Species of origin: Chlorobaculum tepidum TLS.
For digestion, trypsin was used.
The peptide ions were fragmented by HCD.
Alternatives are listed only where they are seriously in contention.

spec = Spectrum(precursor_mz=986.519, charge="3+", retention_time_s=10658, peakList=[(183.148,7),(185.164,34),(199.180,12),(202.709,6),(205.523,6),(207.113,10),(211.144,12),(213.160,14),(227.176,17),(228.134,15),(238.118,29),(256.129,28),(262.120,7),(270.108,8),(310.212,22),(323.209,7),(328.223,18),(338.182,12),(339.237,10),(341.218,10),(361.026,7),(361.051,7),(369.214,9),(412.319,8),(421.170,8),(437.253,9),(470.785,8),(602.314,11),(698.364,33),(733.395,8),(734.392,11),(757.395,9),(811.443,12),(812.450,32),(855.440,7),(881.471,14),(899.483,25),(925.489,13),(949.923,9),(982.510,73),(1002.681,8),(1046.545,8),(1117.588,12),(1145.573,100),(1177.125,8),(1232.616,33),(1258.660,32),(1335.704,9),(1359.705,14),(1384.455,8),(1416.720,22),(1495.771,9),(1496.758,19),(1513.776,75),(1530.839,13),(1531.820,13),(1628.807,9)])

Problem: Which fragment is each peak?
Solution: [(338.182, "y2 +YR"), (437.253, "y3 +V"), (698.364, "y5 +FN"), (811.443, "y6 +L"), (925.489, "y7 +N"), (982.510, "y8 +G"), (1145.573, "y9 +Y"), (1258.660, "y10 +L"), (1359.705, "y11 +T"), (1416.720, "y12 +G"), (1513.776, "y13 +P"), (757.395, "y13(2+)"), (1628.807, "y14 +D"), (213.160, "b2 +LV"), (310.212, "b3 +P"), (1495.771, "y13-H2O"), (1496.758, "y13-NH3"), (185.164, "a2"), (183.148, "internal-PL-CO"), (211.144, "internal-PL"), (228.134, "internal-NL"), (238.118, "internal-PGT-H2O"), (256.129, "internal-PGT"), (262.120, "internal-FN"), (270.108, "internal-DPG"), (339.237, "internal-PLK"), (369.214, "internal-PGTL"), (421.170, "internal-SFAD")]

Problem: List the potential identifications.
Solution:
#1 LVPLKSDSALSFADPGTLYGNLFNVYR (99%)

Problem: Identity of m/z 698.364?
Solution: At m/z 698.364 the ion is y5, which denotes the last 5 residues (FNVYR), charge 1+.

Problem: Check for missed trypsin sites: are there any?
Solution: Cleavage did not occur after K5; the total is 1.

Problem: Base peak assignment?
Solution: The peak at m/z 1145.573 is assigned to y9, which represents the last 9 residues (YGNLFNVYR), charge 1+.

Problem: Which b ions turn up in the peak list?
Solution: b2 and b3.